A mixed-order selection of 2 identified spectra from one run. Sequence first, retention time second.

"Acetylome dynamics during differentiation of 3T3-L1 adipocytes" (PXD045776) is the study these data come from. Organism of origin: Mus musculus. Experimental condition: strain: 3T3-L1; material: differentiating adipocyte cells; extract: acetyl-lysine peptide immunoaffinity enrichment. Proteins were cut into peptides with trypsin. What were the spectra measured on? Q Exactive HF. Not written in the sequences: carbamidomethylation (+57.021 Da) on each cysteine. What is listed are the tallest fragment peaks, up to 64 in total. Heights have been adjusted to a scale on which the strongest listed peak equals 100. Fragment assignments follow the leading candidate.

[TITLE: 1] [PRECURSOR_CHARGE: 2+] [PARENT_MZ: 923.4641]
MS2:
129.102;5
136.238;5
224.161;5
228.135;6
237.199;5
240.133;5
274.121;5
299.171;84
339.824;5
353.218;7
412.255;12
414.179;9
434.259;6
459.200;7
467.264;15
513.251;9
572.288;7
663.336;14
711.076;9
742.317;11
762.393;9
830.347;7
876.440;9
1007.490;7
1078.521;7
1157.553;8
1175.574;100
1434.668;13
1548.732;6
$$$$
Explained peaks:
434.259 → y4
663.336 → y6
762.393 → y7
876.440 → y8
1007.490 → y9
1078.521 → y10
1175.574 → y11
1434.668 → y13
299.171 → b3
412.255 → b4
572.288 → b5
129.102 → y1-H2O
1157.553 → y11-H2O
228.135 → int(GK(+42.01))
274.121 → int(LC)
414.179 → int(PAMN)
459.200 → int(MNVN)
513.251 → int(PAMNV)
Leading candidate: AGK(+42.01)LCVPAMNVNDSVTK
Conf.: near certain
tR = 67.7 min

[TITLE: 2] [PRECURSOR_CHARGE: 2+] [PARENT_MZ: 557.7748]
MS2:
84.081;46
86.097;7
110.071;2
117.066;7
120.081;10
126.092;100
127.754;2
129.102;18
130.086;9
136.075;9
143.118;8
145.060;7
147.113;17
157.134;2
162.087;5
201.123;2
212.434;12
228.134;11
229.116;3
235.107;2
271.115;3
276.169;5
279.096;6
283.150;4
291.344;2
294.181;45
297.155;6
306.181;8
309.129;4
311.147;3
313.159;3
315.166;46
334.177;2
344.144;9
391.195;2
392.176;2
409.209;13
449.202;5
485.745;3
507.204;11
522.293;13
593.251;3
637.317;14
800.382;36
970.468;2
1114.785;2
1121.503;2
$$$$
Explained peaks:
147.113 → y1
294.181 → y2
409.209 → y3
522.293 → y4
637.317 → y5
800.382 → y6
485.745 → y7^2
145.060 → b2
315.166 → b3
593.251 → b5
129.102 → y1-H2O
130.086 → y1-NH3
276.169 → y2-H2O
391.195 → y3-H2O
392.176 → y3-NH3
297.155 → b3-H2O
117.066 → a2
201.123 → int(DL-CO)
228.134 → int(GK(+42.01))
229.116 → int(DL)
279.096 → int(YD)
306.181 → int(K(+42.01)Y-CO)
334.177 → int(K(+42.01)Y)
344.144 → int(DLD)
449.202 → int(K(+42.01)YD)
84.081 → immonium K-NH3
86.097 → immonium L/I
120.081 → immonium F
126.092 → immonium K(ac)-NH3
136.075 → immonium Y
143.118 → immonium K(ac)
Leading candidate: SGK(+42.01)YDLDFK
Conf.: near certain
tR = 58.3 min